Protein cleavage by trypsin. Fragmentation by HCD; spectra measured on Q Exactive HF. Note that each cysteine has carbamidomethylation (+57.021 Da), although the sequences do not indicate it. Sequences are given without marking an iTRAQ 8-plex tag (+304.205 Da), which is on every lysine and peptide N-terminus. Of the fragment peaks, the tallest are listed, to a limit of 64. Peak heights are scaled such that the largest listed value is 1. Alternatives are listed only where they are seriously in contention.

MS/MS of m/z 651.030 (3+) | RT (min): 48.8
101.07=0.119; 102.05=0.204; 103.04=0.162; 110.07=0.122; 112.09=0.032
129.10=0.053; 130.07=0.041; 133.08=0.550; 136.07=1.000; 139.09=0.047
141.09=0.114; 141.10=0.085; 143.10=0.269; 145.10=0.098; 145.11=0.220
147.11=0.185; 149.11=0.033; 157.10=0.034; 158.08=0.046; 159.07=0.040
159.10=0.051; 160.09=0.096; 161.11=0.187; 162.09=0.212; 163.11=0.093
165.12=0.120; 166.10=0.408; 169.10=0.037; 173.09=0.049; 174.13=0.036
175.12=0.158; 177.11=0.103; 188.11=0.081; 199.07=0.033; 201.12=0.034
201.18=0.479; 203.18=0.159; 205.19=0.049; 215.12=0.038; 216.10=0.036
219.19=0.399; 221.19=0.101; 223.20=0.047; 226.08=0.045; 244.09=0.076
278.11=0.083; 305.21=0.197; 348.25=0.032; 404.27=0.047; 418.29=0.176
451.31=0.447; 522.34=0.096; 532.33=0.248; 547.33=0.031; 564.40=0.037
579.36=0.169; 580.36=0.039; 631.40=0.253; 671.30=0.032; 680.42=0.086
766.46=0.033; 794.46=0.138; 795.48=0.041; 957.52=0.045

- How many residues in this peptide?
  It contains 12 residues.

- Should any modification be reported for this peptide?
  Modifications to report: none.

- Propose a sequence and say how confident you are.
  1. INVYYNEATGAK | firm

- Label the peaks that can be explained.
  imm(E) 102.05
imm(Y) 136.07
tag ion 305.21
b(1) 418.29
y(1) 451.31
y(2) 522.34
b(2) 532.33
y(3) 579.36
b(3) 631.40
y(4) 680.42
a(4) 766.46
b(4) 794.46
b(5) 957.52